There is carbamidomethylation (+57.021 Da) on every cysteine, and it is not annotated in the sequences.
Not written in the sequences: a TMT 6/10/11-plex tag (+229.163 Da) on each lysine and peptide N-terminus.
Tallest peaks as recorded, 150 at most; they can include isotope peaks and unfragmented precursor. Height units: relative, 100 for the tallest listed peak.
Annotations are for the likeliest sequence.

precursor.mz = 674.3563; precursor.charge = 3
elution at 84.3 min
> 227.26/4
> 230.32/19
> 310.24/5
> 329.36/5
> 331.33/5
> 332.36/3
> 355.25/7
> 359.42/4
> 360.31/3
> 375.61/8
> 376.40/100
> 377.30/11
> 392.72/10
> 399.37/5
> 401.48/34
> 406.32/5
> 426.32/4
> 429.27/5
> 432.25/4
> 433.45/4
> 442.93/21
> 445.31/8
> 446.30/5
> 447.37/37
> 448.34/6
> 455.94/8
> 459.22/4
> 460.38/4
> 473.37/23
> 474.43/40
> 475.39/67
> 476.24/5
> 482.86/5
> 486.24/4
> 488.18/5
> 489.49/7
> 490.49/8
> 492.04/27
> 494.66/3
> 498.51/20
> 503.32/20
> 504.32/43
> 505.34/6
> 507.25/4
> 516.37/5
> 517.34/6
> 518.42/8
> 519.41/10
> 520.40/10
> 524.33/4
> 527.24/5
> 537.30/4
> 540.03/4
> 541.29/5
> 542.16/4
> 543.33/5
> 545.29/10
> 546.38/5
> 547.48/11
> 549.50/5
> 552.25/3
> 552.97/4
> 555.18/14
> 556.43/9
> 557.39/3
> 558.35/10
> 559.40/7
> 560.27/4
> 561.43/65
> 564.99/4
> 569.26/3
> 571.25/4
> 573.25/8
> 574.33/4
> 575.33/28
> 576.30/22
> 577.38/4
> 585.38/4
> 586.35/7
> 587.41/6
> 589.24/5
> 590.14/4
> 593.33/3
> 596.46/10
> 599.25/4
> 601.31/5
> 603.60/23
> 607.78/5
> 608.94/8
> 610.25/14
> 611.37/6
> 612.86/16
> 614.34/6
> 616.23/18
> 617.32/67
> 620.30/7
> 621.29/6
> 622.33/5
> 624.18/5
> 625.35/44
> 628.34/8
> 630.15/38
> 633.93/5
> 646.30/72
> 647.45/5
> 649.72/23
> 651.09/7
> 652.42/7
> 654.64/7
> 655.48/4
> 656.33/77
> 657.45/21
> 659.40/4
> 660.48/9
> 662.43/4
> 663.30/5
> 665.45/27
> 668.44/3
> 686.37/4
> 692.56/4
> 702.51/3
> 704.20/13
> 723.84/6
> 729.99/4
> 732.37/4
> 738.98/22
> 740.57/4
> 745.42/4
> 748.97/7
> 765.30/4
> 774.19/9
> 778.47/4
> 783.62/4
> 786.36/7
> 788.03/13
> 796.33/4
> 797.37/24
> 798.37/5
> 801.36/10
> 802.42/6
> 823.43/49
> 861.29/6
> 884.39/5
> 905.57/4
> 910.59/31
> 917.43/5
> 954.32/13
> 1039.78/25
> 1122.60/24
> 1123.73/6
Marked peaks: {"376.40": "y1+ +K", "447.37": "y2+ +A", "575.33": "y3+ +Q", "801.36": "y5+ +PE", "401.48": "y5++", "492.04": "y6++ +T(+79.97)", "612.86": "y8++ +IE", "426.32": "b2+ +PV", "555.18": "b3+ +E", "797.37": "b5+ +IE", "910.59": "b6+ +I", "1039.78": "b7+ +E", "788.03": "b11++", "823.43": "b12++ +A", "558.35": "y3-NH3+", "442.93": "y6-H3PO4++", "547.48": "y7-H2O++", "628.34": "y9-H3PO4++", "1122.60": "b8-H3PO4+", "738.98": "b11-H3PO4++", "377.30": "y1+ M+1", "448.34": "y2+ M+1", "802.42": "y5+ M+1", "1123.73": "b8-H3PO4+ M+1"}
Shortlist:
- PVEIEIET(+79.97)PEQAK | 99%
PTMs: phosphorylation on T8; Calculated monoisotopic mass: 2020.0535 Da; Precursor error: -3.2 ppm; Intensity explained: 29%; Bonds covered: 9 of 12; Source protein: DNA repair protein complementing XP-C cells (XPC, Q01831); Organism: Homo sapiens; Order not shown by the fragments: P1-V2, I4-E5, P9-E10

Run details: The sample material stems from Homo sapiens. The sample: strain: HEK293T; material: cells; extract: phosphopeptide enrichment (Fe-NTA); fraction: 3. Protein digestion was performed with trypsin. The peptide ions were fragmented by CID; the mass spectrometer was Orbitrap Fusion Lumos. The fragment scans are low resolution (about ±0.5 m/z).